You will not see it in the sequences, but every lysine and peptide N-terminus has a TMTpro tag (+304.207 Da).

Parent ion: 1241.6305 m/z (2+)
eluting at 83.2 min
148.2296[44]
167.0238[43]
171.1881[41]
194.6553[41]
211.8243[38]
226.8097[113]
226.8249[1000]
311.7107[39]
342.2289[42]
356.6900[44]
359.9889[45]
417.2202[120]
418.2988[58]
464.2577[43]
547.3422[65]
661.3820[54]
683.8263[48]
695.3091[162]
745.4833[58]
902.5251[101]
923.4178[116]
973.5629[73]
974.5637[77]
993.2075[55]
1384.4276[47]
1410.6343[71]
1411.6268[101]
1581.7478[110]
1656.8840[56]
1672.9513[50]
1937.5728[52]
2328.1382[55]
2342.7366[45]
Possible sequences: {"LENLQAVGPAFDLDYDQNR": "99%"}
Molecular formula: C103[13C]7H169N27[15N]2O36 | Cleavages seen: 9 of 18 | Precursor neutral mass: 2481.246 Da | Stretches of unproven order: L4-Q5, G8-D12, L13-D14, Y15-D16, Q17-R19
Fragment ions:
- y5, 695.3091
- y3, 417.2202
- y7, 923.4178
- b5, 902.5251
- y12 M+1, 1411.6268
- b6 M+1, 974.5637
- b6, 973.5629
- y12, 1410.6343
- b2, 547.3422
- b1, 418.2988
- b3, 661.3820

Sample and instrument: Peptides were generated by digestion with trypsin. Data were collected on Orbitrap Fusion Lumos.